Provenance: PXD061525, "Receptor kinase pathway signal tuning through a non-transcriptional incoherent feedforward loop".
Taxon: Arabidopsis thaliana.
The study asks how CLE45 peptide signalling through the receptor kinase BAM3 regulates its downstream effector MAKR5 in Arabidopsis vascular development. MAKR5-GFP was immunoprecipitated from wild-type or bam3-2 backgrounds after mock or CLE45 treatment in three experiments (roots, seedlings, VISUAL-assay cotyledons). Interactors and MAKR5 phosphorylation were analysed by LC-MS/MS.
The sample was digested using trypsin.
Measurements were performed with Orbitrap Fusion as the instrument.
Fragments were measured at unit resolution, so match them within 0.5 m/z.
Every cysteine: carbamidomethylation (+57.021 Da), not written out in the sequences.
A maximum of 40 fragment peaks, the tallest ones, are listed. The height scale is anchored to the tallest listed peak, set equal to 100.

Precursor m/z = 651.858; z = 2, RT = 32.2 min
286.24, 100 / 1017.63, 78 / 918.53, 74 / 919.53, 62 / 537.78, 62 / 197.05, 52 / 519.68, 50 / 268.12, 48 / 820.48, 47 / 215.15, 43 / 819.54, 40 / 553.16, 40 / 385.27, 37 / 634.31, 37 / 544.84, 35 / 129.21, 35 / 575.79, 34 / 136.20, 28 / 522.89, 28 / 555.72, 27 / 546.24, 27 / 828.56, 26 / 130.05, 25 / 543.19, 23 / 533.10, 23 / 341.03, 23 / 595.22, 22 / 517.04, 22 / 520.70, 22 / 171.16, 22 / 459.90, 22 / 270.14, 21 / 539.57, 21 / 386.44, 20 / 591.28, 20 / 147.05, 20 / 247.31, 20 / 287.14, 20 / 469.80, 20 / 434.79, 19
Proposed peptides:
  (ac)-ATAVVMNGELKK (99%)
PTMs: acetylation on the N-terminus | Monoisotopic mass: 1301.7013 Da | Explained intensity: 42% | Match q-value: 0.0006 | Measured neutral mass: 1301.701 Da
Labelled peaks:
| m/z | ion |
|---|---|
| 129.21 | y1-18 |
| 147.05 | y1 |
| 197.05 | b2-18 |
| 215.15 | b2 |
| 268.12 | b3-18 |
| 286.24 | b3 |
| 385.27 | b4 |
| 459.90 | y8^2+ |
| 544.84 | y10^2+ |
| 819.54 | y7 |
| 918.53 | y8 |
| 1017.63 | y9 |